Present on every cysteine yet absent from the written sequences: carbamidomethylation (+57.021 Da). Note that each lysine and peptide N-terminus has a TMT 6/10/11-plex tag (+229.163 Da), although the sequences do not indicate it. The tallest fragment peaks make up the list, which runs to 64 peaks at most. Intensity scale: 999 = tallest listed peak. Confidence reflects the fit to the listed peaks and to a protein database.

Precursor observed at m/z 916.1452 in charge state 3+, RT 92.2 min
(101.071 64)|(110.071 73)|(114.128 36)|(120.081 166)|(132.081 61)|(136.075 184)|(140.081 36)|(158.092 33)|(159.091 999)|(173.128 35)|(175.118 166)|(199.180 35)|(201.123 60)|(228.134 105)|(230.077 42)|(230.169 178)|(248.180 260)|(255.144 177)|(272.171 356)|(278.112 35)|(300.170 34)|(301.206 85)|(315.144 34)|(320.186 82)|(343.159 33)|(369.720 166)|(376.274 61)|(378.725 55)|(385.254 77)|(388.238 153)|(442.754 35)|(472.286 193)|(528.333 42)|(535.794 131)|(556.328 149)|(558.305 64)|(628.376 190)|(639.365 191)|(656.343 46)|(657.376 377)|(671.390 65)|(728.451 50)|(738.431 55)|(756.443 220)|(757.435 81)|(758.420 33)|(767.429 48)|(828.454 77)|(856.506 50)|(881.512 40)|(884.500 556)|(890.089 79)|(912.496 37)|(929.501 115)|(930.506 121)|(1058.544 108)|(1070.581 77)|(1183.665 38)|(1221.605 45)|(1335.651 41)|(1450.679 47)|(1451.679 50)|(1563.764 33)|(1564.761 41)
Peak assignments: 175.12 = y1 +R; 272.17 = y2 +P; 385.25 = y3 +L; 472.29 = y4 +S; 628.38 = y6 +GV; 828.45 = y8 +AE; 929.50 = y9 +T; 1058.54 = y10 +E; 1221.61 = y11 +Y; 1335.65 = y12 +N; 1450.68 = y13 +D; 1563.76 = y14 +L; 301.21 = b1 +A; 388.24 = b2 +S; 556.33 = b4 +PA; 657.38 = b5 +T; 756.44 = b6 +V; 884.50 = b7 +Q; 1070.58 = b8 +W; 1183.67 = b9 +L; 158.09 = y1-17; 255.14 = y2-17; 228.13 = y4-17^2+; 639.37 = b5-18; 738.43 = b6-18; 528.33 = a4; 728.45 = a6; 856.51 = a7; 173.13 = internal TV-28; 201.12 = internal TV; 230.08 = internal DN; 278.11 = internal NY; 300.17 = internal WL; 315.14 = internal QW; 343.16 = internal LDN; 101.07 = imm Q; 136.08 = imm Y; 159.09 = imm W; 230.17 = whole tag; 930.51 = y9 isotope; 1451.68 = y13 isotope; 1564.76 = y14 isotope
Proposed sequence: ASPATVQWLLDNYETAEGVSLPR
Reliability: high
Monoisotopic mass: 2745.4176 Da
Matched intensity: 77%
Backbone bonds with an ion: 19 of 22
Protein: MHC class II regulatory factor RFX1 (Rfx1, P48377)
Organism: Mus musculus
Observed mass: 2745.414 Da

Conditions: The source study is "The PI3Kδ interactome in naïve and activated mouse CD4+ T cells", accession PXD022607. Sample species: Mus musculus. The sample: material: CD4+ T cell blasts; extract: streptavidin affinity purification; mixed: p110δ-AviTag vs control pull-down, unstimulated vs TCR-stimulated. For digestion, trypsin was used. How were the spectra acquired? On Q Exactive Plus, using HCD.